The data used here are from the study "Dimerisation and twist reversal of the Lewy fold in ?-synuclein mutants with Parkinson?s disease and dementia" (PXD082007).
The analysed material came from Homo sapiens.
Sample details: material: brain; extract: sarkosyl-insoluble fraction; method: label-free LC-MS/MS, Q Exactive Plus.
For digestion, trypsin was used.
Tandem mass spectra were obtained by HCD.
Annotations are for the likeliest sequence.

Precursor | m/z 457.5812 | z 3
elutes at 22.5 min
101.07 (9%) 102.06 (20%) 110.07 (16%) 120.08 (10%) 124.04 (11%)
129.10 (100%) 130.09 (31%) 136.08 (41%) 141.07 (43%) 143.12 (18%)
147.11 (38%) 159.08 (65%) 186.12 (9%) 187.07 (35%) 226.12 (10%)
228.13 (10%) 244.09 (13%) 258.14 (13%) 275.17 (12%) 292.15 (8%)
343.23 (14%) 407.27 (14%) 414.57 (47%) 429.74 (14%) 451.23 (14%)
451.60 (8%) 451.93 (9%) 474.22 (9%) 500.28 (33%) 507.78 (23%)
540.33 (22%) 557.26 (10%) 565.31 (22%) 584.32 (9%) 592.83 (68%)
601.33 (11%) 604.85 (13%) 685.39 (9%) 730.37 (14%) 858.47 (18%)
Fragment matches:
immonium Q	101.07
immonium E	102.06
y1-H2O+	129.10
y1-NH3+	130.09
y1+	147.11
a2+	159.08
b2+	187.07
int. PQ	226.12
int. GLG	228.13
b3+	244.09
y2-NH3+	258.14
y2+	275.17
y7++	429.74
y4+	500.28
y9++	507.78
y11-NH3++	584.32
y11++	592.83
y5+	601.33
y6+	730.37
y7+	858.47
Peptide call: GEGLGVKETPQQK
Conf.: high
Formula: C58H99N17O21
Monoisotopic mass: 1369.7201 Da
Precursor error: +1.2 ppm
Backbone bonds with an ion: 9 of 12
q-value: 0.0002
Species: Homo sapiens
Neutral mass: 1369.722 Da
Termini: one end was not made by the enzyme